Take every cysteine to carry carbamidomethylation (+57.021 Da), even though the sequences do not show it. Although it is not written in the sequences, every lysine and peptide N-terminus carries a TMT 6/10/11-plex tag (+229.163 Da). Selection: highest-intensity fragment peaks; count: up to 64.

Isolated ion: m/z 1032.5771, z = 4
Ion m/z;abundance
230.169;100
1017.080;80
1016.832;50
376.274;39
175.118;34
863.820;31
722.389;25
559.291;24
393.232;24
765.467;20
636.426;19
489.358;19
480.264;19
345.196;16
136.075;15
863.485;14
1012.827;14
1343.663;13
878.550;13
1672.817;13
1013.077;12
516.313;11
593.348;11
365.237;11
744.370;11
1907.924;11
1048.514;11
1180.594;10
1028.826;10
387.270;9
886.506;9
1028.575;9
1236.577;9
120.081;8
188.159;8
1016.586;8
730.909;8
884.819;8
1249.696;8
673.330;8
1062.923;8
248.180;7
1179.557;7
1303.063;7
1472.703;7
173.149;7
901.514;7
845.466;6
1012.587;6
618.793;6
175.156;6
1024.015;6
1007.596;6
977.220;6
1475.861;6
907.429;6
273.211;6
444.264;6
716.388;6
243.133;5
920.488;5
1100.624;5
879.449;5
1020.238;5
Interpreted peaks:
- 376.274: y1 +K
- 489.358: y2 +L
- 636.426: y3 +F
- 765.467: y4 +E
- 878.550: y5 +I
- 1007.596: y6 +E
- 1249.696: y8 +NQ
- 1475.861: y10 +LL
- 345.196: b1 +D
- 444.264: b2 +V
- 559.291: b3 +D
- 673.330: b4 +N
- 744.370: b5 +A
- 907.429: b6 +Y
- 884.819: b17 3+
- 1016.586: precursor-CH4SO 4+
- 120.081: immonium F
- 136.075: immonium Y
- 230.169: intact tag
Call: DVDNAYM[Oxidation]IKVELQSKVDLLNQEIEFLK
Est. probability: 99%
Formula: C175[13C]16H312N38[15N]4O55S | Theoretical neutral mass: 4126.3047 Da | Intensity explained: 37% | Backbone bonds with an ion: 14 of 26 | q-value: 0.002 | Measured neutral mass: 4126.279 Da | Residues whose order the peaks leave open: M7-D17, N20-Q21

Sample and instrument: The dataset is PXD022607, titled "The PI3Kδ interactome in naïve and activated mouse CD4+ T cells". Organism(s): Mus musculus. Conditions of this sample: material: CD4+ T cell blasts; extract: streptavidin affinity purification; mixed: p110δ-AviTag vs control pull-down, unstimulated vs TCR-stimulated. Proteolysis was carried out with trypsin. The instrument was Q Exactive Plus, and the fragmentation method was HCD.